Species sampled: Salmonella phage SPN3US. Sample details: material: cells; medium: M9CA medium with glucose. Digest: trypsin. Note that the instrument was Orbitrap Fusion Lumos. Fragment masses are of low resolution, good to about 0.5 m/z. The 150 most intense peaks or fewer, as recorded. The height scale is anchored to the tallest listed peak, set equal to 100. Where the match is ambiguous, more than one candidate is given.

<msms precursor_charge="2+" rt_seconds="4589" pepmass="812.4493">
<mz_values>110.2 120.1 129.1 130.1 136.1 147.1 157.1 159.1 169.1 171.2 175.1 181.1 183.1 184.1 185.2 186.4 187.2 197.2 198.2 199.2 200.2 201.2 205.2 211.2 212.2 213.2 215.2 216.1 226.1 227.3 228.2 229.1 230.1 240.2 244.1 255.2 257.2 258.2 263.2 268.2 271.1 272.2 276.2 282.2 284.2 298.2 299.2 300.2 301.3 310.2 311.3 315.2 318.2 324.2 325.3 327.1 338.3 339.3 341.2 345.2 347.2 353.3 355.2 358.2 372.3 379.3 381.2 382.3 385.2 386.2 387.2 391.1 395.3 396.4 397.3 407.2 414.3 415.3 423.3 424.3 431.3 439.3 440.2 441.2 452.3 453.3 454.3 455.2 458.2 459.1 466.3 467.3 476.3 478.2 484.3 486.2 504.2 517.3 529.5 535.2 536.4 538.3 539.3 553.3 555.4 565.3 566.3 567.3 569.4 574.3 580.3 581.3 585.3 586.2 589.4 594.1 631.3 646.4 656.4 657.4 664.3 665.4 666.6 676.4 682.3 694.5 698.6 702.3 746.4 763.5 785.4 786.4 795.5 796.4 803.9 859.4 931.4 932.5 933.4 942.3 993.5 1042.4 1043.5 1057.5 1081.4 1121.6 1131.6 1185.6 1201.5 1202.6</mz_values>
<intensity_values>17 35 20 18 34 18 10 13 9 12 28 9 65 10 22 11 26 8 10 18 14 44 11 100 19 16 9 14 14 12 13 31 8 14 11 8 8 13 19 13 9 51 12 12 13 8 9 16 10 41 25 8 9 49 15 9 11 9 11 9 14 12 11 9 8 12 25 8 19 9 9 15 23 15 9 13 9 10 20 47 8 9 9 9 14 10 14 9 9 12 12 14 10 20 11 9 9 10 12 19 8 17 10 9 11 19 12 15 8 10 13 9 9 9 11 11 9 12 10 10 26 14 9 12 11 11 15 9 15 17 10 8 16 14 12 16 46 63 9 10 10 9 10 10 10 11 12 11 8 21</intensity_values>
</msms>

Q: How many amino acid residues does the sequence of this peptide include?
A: The peptide has 15 residues.

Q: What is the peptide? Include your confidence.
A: LPLVAAQPGIWMAEK, probability 99%

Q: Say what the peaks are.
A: 129.1 y1-H2O, 147.1 y1, 159.1 imm(W), 183.1 a2, 211.2 b2, 276.2 y2, 324.2 b3, 347.2 y3, 395.3 a4, 423.3 b4, 476.3 b5-H2O, 478.2 y4, 565.3 b6, 664.3 y5, 665.4 y5+i, 676.4 b7-NH3, 931.4 y8, 1201.5 y11

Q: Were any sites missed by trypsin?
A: Missed cleavages: none.

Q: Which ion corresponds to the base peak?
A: You are looking at b2 at m/z 211.2, which corresponds to the first 2 residues (LP), charge 1+.

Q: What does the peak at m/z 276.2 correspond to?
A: It is y2 at m/z 276.2: the last 2 residues (EK), charge 1+.

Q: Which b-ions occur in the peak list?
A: b2, b3, b4 and b6.